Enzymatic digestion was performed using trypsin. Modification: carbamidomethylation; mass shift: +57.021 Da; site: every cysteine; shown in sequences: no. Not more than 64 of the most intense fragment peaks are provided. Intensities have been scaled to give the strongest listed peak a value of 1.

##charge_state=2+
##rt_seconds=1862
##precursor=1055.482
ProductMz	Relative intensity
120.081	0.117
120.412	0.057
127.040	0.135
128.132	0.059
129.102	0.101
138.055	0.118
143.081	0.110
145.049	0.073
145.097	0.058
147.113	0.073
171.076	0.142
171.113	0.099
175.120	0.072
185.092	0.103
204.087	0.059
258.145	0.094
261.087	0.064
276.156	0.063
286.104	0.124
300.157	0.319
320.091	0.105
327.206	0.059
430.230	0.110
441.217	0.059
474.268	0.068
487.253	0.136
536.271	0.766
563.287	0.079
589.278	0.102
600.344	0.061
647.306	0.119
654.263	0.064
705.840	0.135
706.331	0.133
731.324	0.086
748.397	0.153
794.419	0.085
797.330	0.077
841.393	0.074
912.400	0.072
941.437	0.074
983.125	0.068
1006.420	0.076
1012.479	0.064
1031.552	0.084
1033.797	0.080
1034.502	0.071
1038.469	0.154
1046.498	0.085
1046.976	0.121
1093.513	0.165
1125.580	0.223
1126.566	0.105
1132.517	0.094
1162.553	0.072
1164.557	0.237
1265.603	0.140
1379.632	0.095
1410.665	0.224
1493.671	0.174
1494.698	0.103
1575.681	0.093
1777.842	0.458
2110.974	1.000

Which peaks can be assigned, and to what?
y1-H2O (129.102), y1 (147.113), b2 (171.113), y2-H2O (258.145), y2 (276.156), b3 (300.157), y4 (536.271), y5-NH3 (647.306), b6 (731.324), parent-NH3++ (1046.976), y9 (1093.513), y10 (1164.557), y11 (1265.603), y12 (1379.632), y13 (1493.671)

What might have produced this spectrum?
LGEMWNNTAADDKQPYEK
Est. probability: 99%

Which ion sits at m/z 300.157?
That's b3 at m/z 300.157, in other words the first 3 residues (LGE), charge 1+.